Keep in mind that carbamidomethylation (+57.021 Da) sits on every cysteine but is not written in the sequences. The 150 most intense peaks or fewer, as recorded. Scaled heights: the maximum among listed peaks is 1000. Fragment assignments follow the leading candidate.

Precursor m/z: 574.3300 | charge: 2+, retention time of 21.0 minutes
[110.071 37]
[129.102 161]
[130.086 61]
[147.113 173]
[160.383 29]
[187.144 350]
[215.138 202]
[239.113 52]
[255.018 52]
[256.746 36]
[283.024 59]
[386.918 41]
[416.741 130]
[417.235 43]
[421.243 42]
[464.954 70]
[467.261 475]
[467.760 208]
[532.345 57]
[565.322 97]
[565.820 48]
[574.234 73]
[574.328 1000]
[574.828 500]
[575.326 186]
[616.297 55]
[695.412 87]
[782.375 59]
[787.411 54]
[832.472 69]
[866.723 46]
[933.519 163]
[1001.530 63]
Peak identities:
147.11,y1 +K
532.35,y5
695.41,y6 +Y
832.47,y7 +H
416.74,y7²⁺
933.52,y8 +T
467.26,y8²⁺
215.14,b2 +TL
616.30,b5 +THY
1001.53,b9
129.10,y1-H2O
130.09,y1-NH3
187.14,a2
565.32,precursor-H2O²⁺
574.33,precursor²⁺
239.11,int(TH)
110.07,imm(H)
467.76,y8²⁺+i
565.82,precursor-H2O²⁺+i
574.83,precursor²⁺+i
575.33,precursor²⁺+2i
Rank 1: TLTHYKSAVK (secure, 99%)
Modifications: none
Precursor error: +5.0 ppm
Intensity explained: 87%
Species: Homo sapiens
Neutral mass: 1146.645 Da
Order not fixed by the main ion series: T1-L2, K6-V9

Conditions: Biological source: Homo sapiens. The enzyme used for digestion was trypsin. Fragmentation used: HCD.